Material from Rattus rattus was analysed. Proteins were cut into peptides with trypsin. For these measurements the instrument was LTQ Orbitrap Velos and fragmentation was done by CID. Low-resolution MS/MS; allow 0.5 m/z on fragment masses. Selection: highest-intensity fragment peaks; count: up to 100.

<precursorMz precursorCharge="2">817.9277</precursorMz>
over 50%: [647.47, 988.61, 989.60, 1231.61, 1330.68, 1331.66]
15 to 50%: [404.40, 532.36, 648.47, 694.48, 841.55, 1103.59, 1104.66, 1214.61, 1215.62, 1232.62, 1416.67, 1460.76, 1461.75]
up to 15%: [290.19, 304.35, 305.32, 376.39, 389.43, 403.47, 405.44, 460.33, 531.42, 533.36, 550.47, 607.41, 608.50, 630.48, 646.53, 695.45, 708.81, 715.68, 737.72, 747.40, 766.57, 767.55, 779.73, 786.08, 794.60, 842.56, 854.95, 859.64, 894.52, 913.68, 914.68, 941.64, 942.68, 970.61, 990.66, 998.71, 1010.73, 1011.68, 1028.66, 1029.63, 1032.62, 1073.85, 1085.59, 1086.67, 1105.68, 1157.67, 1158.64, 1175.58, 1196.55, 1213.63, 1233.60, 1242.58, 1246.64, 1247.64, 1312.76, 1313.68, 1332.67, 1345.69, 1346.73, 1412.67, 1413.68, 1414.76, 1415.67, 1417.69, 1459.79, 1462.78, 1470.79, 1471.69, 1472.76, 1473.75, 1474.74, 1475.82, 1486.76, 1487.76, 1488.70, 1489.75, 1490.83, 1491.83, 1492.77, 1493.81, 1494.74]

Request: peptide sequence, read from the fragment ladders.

Precursor record: m/z 817.9277 | charge 2+ | neutral mass 1633.841 Da.

Beginning at water plus a proton (19.018), read the y ions from the C-terminus:
y2 290.19: +271.17 = a gap that may be D + R (this step gives no order)
y3 389.43: +99.24 = V
y4 460.33: +70.90 = A
y5 607.41: +147.08 = F
y6 694.48: +87.07 = S
y7 841.55: +147.07 = F
y8 988.61: +147.06 = F
y9 1103.59: +114.98 = D
y10 1231.61: +128.02 = Q
The gap from the last y ion to the whole peptide (MH+) is 403.24, which corresponds to V with the terminal +304.21

b ladder as read from the N-terminus, with a proton (1.007) as the base:
b1 404.40: +403.39 = V with the terminal +304.21
b2 532.36: +127.96 = Q
b3 647.47: +115.11 = D
b4 794.60: +147.13 = F
b5 941.64: +147.04 = F
b6 1028.66: +87.02 = S
b8 1246.64: +217.98 = a gap that may be A + F, or A + M(+15.99), or M + S (this step gives no order)
b10 1460.76: +214.12 = a gap that may be D + V, or L/I + T (this step gives no order)
The gap from the last b ion to the whole peptide (MH+, less water) is 156.08, which corresponds to R

Across the two ladders, b 1460.76 to the complement of y 290.19: 115.09 = D

For the matched peptide, [iTRAQ8plex]-VQDFFSFAVDR, the calculated mass is 1633.841 Da.

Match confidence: 99%
Fragment ions:
290.19,y2
389.43,y3
460.33,y4
607.41,y5
694.48,y6
841.55,y7
988.61,y8
1103.59,y9
1231.61,y10
404.40,b1
532.36,b2
647.47,b3
794.60,b4
941.64,b5
1028.66,b6
1246.64,b8
1460.76,b10
970.61,y8-H2O
1085.59,y9-H2O
1086.67,y9-NH3
1213.63,y10-H2O
1214.61,y10-NH3
630.48,b3-NH3
1010.73,b6-H2O
1157.67,b7-H2O
376.39,a1
766.57,a4
405.44,b1 iso1
533.36,b2 iso1
608.50,y5 iso1
648.47,b3 iso1
695.45,y6 iso1
842.56,y7 iso1
942.68,b5 iso1
989.60,y8 iso1
1029.63,b6 iso1
1104.66,y9 iso1
1215.62,y10-NH3 iso1
1232.62,y10 iso1
1247.64,b8 iso1
1461.75,b10 iso1